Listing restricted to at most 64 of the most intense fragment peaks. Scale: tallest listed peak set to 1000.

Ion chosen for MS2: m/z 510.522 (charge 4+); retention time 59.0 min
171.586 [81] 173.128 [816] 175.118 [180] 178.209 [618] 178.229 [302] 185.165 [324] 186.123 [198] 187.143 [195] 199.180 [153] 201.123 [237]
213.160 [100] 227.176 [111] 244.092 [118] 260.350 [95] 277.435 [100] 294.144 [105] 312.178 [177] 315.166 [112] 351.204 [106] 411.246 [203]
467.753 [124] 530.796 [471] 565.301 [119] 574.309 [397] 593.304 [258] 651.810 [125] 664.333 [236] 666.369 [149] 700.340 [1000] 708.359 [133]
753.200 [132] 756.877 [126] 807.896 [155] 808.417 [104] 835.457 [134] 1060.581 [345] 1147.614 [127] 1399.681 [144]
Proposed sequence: VINVTLPDEK(+114.04)QNYVHR
Estimated confidence: confident
Mods: a diglycine remnant of ubiquitin on K10
Molecular formula: C89H143N27O28
Explained intensity: 35%
Source protein: ATP-dependent RNA helicase DDX1 (DDX1, Q92499)
Position in protein: 587-602
Species: Homo sapiens
Observed mass: 2038.059 Da
Specificity: one end was not made by the enzyme
Annotation:
175.12,y1
185.17,a2
213.16,b2
312.18,y2
315.17,internal NVT
411.25,y3
574.31,y4
651.81,y9(2+)
700.34,y10(2+)
756.88,y11(2+)
835.46,b8-NH3
1399.68,y10

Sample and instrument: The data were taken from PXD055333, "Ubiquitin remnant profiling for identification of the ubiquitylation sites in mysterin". Organism of origin: Homo sapiens. Sample conditions: strain: HEK293T; material: cells; genotype: mysterin RZ finger mutant (H4509A) overexpression; extract: K-ε-GG ubiquitin remnant peptide enrichment. The enzyme used for digestion was trypsin. Mass spectrometer Orbitrap Fusion Lumos, fragmentation HCD.